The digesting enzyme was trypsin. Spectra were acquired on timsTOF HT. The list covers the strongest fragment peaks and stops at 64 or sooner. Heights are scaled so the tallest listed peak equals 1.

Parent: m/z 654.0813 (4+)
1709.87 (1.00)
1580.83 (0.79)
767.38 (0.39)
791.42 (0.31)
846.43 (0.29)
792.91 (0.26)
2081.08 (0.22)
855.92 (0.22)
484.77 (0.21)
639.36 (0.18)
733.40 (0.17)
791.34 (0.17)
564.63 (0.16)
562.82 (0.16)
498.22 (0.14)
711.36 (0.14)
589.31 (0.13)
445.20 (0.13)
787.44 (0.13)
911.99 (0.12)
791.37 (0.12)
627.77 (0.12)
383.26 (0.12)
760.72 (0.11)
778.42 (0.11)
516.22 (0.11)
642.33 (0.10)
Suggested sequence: SEVEAFQLEN[Deamidated]GMGVLLKPTEQHR
Estimated confidence: 0.85
Precursor mass error: +2.2 ppm
Matched intensity: 62%
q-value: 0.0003
Residues the ladder does not order: S1-E4, F6-Q7, G11-M12, G13-K17, P18-R23
Fragment assignments:
383.26 internal GVLL
445.20 b(4)
498.22 b(5)-H2O
516.22 b(5)
639.36 y(11)++
733.40 y(13)++
767.38 y(6)
791.37 b(7)
846.43 y(15)-H2O++
911.99 y(16)++
1580.83 y(14)
1709.87 y(15)
2081.08 y(18)-NH3